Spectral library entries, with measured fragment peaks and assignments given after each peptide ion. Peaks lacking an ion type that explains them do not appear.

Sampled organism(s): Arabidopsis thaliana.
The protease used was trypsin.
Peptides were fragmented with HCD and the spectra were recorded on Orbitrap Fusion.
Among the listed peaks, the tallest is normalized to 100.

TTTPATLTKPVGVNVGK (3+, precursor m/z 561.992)
129.102, 37 y1-H2O / 130.086, 38 y1-NH3 / 141.102, 7 int. PA-CO / 157.097, 14 int. VG / 169.098, 10 int. PA / 175.108, 27 a2 / 185.092, 53 b2-H2O / 186.123, 7 y2-H2O / 199.109, 7 int. TP / 203.103, 21 b2
204.134, 17 y2 / 230.150, 9 int. TK / 252.134, 20 int. TPA-H2O / 270.145, 22 int. TPA / 286.141, 26 b3-H2O / 303.206, 8 y3 / 385.232, 18 y8++ / 417.245, 9 y4 / 460.945, 24 y14+++ / 484.280, 11 int. PATLT
556.341, 8 y11++ / 573.338, 27 y6 / 606.868, 19 y12++ / 612.370, 13 int. PATLTK / 642.391, 19 y13++ / 681.910, 9 y14-H2O++ / 682.407, 10 y14-NH3++ / 690.917, 100 y14++ / 741.440, 42 y15++ / 769.458, 90 y8
897.563, 12 y9 / 998.593, 21 y10
Confidence in the match: 0.99

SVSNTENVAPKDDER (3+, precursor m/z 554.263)
159.113, 100 a2 / 175.119, 5 y1 / 187.108, 20 b2 / 202.082, 6 int. SN / 304.162, 31 y2 / 345.143, 4 int. NTE / 380.185, 8 y6++ / 419.190, 5 y3 / 522.263, 7 y9++ / 534.219, 6 y4
637.309, 10 y11++ / 728.839, 4 y13-H2O++ / 729.336, 9 y13-NH3++ / 737.847, 28 y13++ / 759.366, 39 y6 / 830.407, 36 y7 / 831.400, 9 b8 / 929.477, 10 y8 / 1043.506, 10 y9 / 1172.559, 5 y10
Confidence in the match: 0.99

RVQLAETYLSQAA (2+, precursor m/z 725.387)
101.070, 8 imm Q / 136.075, 42 imm Y / 161.091, 8 y2 / 183.112, 3 int. LS-H2O / 200.102, 4 int. QA / 201.123, 5 int. LS / 216.097, 27 int. SQ / 237.122, 4 int. TY-CO / 249.159, 3 int. YL-CO / 265.119, 2 int. TY
271.139, 10 y3-H2O / 272.123, 4 y3-NH3 / 277.154, 3 int. YL / 287.134, 10 int. SQA / 289.150, 4 y3 / 311.172, 3 int. LSQ-H2O / 329.181, 3 int. LSQ / 359.155, 6 y4-NH3 / 376.186, 2 y4 / 384.236, 4 b3
390.721, 18 b7-H2O++ / 399.727, 10 b7++ / 400.216, 2 int. LSQA / 469.320, 2 a4 / 472.252, 27 b8-H2O++ / 481.259, 6 b8++ / 497.317, 8 b4 / 537.799, 5 b9++ / 568.355, 12 b5 / 572.308, 3 b10-H2O++
581.317, 8 b10++ / 669.404, 5 a6 / 672.354, 2 b12-NH3++ / 680.863, 11 b12++ / 697.398, 26 b6 / 770.454, 4 a7 / 780.435, 28 b7-H2O / 798.445, 52 b7 / 933.513, 21 a8 / 943.493, 5 b8-H2O
961.508, 100 b8 / 1046.595, 36 a9 / 1074.591, 46 b9 / 1133.628, 10 a10 / 1143.613, 18 b10-H2O / 1161.623, 22 b10 / 1261.682, 4 a11 / 1289.686, 7 b11
Confidence in the match: 0.99

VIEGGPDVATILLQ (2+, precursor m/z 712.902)
130.050, 43 y1-NH3 / 147.076, 100 y1 / 185.165, 28 a2 / 213.159, 21 b2 / 260.161, 53 y2 / 668.328, 17 b7 / 767.393, 16 b8 / 921.470, 30 b10-H2O / 939.485, 24 b10 / 1034.560, 19 b11-H2O
1052.570, 16 b11
Confidence in the match: 0.99

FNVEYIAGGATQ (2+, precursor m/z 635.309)
120.081, 35 imm F / 130.050, 46 y1-NH3 / 136.076, 9 imm Y / 147.076, 85 y1 / 186.087, 10 int. AGG / 186.123, 5 int. NV-CO / 214.119, 9 int. NV / 229.120, 8 int. VE / 230.114, 16 y2-H2O / 231.098, 12 y2-NH3
234.124, 6 a2 / 245.092, 10 b2-NH3 / 248.124, 100 y2 / 257.125, 9 int. AGGA / 262.119, 84 b2 / 287.136, 16 int. GGAT / 293.114, 11 int. EY / 301.152, 14 y3-H2O / 319.162, 6 y3 / 343.163, 12 int. NVE
358.173, 32 y4-H2O / 361.188, 25 b3 / 392.185, 12 int. VEY / 406.198, 8 int. EYI / 415.195, 25 y5-H2O / 433.206, 10 y5 / 462.234, 5 a4 / 473.205, 9 b4-NH3 / 486.232, 30 y6-H2O / 490.231, 16 b4
504.243, 26 y6 / 506.227, 9 int. NVEY / 599.317, 9 y7-H2O / 617.322, 7 y7 / 625.304, 7 a5 / 653.294, 14 b5 / 762.377, 6 y8-H2O / 766.377, 5 b6
Confidence in the match: 0.99